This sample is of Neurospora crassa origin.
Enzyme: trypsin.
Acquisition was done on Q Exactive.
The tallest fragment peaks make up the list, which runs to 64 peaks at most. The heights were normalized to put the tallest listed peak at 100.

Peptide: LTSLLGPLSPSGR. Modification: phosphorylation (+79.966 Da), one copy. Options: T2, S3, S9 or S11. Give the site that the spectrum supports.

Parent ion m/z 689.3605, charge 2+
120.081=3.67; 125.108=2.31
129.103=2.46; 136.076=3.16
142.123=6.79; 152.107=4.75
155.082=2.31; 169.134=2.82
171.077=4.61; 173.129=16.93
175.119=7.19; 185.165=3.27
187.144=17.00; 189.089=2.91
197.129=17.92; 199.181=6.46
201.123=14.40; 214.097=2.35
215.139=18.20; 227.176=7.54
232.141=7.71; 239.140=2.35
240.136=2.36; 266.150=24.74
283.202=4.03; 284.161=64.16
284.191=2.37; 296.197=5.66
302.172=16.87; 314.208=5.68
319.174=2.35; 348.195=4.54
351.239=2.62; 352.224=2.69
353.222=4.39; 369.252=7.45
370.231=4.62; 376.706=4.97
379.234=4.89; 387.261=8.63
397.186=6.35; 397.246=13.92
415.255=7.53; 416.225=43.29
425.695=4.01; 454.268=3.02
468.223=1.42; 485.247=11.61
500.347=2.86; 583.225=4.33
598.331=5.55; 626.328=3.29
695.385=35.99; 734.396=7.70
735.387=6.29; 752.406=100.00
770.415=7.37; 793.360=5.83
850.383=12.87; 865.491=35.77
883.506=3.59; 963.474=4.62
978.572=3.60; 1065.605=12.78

The modification sits at S9, so the peptide is LTSLLGPLS(+79.97)PSGR. Modification at S9 explains y3 at 319.174 and y4 at 416.225; modification at S11 does not. Ion evidence (b3 at 302.172, b4 at 415.255 and y8 at 850.383) fits S9, not S3. The ion evidence from b2 at 215.139, b3 at 302.172 and y8 at 850.383 matches a modified S9 and not a modification on T2.

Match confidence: near certain
Peak identities: int GP = 155.082, int TS-H2O = 171.077, int SL-CO = 173.129, y1 = 175.119, a2 = 187.144, int TS = 189.089, b2-H2O = 197.129, int LL-CO = 199.181, int SL = 201.123, b2 = 215.139, int LL = 227.176, y2 = 232.141, b3-H2O = 284.161, int SLL-H2O = 296.197, b3 = 302.172, int SLL = 314.208, y3 = 319.174, y7-H3PO4++ = 348.195, y8-H3PO4++ = 376.706, a4 = 387.261, y7++ = 397.186, b4-H2O = 397.246, b4 = 415.255, y4 = 416.225, y8++ = 425.695, y5-H3PO4 = 485.247, y5 = 583.225, y6-H3PO4 = 598.331, y7-H3PO4 = 695.385, y8-H3PO4 = 752.406, y7 = 793.360, y8 = 850.383, y9-H3PO4 = 865.491, y9 = 963.474, y10-H3PO4 = 978.572, y11-H3PO4 = 1065.605